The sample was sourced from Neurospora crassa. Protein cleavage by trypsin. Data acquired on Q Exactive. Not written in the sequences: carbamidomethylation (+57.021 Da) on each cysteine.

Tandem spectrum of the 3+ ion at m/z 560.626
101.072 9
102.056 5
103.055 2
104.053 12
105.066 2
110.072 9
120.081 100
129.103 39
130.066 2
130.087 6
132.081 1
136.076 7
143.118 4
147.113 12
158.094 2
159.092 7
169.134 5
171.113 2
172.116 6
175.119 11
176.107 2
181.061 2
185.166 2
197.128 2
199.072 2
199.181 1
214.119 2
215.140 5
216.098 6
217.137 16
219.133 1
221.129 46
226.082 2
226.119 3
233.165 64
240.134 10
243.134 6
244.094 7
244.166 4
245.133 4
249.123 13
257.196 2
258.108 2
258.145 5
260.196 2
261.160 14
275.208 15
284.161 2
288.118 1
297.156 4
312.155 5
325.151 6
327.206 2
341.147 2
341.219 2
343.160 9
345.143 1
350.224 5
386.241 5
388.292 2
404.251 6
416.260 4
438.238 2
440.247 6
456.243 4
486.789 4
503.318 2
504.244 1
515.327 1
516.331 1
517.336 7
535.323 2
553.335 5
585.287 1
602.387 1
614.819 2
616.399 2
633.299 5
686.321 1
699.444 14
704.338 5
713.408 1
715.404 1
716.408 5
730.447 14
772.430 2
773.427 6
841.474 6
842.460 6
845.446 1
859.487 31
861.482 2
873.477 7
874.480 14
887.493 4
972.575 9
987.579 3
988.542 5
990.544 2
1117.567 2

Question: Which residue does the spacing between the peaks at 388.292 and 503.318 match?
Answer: The interval measures 115.026 and matches aspartate (D), residue mass 115.027.

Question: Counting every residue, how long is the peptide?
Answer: 15 residues.

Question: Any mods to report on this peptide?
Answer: No, none.

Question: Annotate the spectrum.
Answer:
m/z 147.113: y1+
m/z 260.196: y2+
m/z 388.292: y3+
m/z 503.318: y4+
m/z 602.387: y5+
m/z 699.444: y6+
m/z 350.224: y6++
m/z 887.493: y8+
m/z 988.542: y9+
m/z 249.123: b2+
m/z 129.103: y1-H2O+
m/z 130.087: y1-NH3+
m/z 341.219: y6-H2O++
m/z 614.819: y11-NH3++
m/z 221.129: a2+
m/z 288.118: int(ETG)
m/z 312.155: int(PVD)
m/z 345.143: int(SQE)
m/z 440.247: int(PVDK)
m/z 553.335: int(PVDKL)
m/z 101.072: imm(Q)
m/z 102.056: imm(E)
m/z 104.053: imm(M)
m/z 120.081: imm(F)

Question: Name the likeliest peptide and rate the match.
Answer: TFVSQETGMPVDKLK
Confidence: very high, 99%

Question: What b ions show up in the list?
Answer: b2.